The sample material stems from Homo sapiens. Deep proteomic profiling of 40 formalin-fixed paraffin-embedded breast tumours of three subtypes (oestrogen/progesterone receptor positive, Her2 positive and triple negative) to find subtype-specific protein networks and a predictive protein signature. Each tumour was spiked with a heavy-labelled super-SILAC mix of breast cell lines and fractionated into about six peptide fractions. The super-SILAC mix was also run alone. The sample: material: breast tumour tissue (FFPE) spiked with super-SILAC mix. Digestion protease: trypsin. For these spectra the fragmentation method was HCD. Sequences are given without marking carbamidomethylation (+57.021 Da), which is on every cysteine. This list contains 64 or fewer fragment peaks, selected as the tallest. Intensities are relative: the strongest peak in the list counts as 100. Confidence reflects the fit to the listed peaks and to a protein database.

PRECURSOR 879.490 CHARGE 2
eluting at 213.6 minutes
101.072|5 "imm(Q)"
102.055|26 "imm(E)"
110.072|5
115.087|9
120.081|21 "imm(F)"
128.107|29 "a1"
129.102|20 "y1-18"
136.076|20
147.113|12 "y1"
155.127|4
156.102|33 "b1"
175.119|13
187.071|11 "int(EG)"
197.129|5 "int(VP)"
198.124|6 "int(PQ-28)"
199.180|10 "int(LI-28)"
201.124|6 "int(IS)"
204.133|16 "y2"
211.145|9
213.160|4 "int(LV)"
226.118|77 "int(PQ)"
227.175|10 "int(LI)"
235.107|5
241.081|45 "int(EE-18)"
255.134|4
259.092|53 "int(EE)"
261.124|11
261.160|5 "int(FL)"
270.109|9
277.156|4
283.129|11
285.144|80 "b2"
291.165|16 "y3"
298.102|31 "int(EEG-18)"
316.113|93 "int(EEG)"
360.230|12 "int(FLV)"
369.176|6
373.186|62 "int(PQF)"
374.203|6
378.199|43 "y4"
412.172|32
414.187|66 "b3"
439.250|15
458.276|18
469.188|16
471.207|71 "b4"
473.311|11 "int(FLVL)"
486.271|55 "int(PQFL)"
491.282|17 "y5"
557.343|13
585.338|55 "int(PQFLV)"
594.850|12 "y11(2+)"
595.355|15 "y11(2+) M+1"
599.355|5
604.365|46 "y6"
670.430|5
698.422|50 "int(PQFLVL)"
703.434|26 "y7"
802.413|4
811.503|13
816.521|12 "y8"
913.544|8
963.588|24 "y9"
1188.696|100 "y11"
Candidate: [Acetyl]-IEEGVPQFLVLISSGK (very strong, 99%)
Modified residues: acetylation on the N-terminus
Molecular formula: C81H132N18O25
Calculated monoisotopic mass: 1756.9611 Da
Share of listed intensity explained: 84%
Protein match: Collagen alpha-3(VI) chain (COL6A3, P12111)
Residues: 1332-1347